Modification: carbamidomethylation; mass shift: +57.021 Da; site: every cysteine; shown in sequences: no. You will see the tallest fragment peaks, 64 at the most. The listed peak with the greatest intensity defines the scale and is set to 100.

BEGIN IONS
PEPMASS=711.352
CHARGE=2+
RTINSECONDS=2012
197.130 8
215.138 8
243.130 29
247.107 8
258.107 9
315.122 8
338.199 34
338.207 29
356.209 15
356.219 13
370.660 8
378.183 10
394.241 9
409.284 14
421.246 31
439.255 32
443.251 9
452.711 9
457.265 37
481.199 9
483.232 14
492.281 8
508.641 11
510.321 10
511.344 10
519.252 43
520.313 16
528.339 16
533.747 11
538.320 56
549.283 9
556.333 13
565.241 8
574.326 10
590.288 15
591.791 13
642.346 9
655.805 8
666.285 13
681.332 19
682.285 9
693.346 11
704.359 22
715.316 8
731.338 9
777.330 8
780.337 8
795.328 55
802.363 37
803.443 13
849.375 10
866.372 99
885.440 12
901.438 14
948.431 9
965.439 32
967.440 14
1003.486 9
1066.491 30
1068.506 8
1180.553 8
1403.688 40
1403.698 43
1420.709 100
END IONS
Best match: EILTVAEM[Oxidation]AASDR (prob. 99%)
Molecular formula: C58H100N16O23S
Monoisotopic mass: 1420.6868 Da
Backbone bonds with an ion: 7 of 12
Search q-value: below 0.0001
From protein: Bifunctional NAD(P)H-hydrate repair enzyme (nnrE, A0A0H3C9N6)
Taxon: Caulobacter vibrioides
Observed mass: 1420.689 Da
Stretches of unproven order: E1-I2, A9-R13
What each peak is: 519.25 = y5+, 666.29 = y6+, 795.33 = y7+, 866.37 = y8+, 965.44 = y9+, 1066.49 = y10+, 533.75 = y10++, 590.29 = y11++, 243.13 = b2+, 356.22 = b3+, 457.27 = b4+, 556.33 = b5+, 731.34 = y7-CH4SO+, 777.33 = y7-H2O+, 901.44 = y9-CH4SO+, 338.21 = b3-H2O+, 439.26 = b4-H2O+, 538.32 = b5-H2O+, 885.44 = b8-H2O+, 215.14 = a2+, 528.34 = a5+

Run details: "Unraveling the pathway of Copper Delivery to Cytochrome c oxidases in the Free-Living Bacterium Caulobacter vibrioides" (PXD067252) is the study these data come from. Organism: Caulobacter vibrioides NA1000. Recorded for this sample: strain: NA1000; material: whole cells. Digestion: trypsin. The instrument was timsTOF Pro.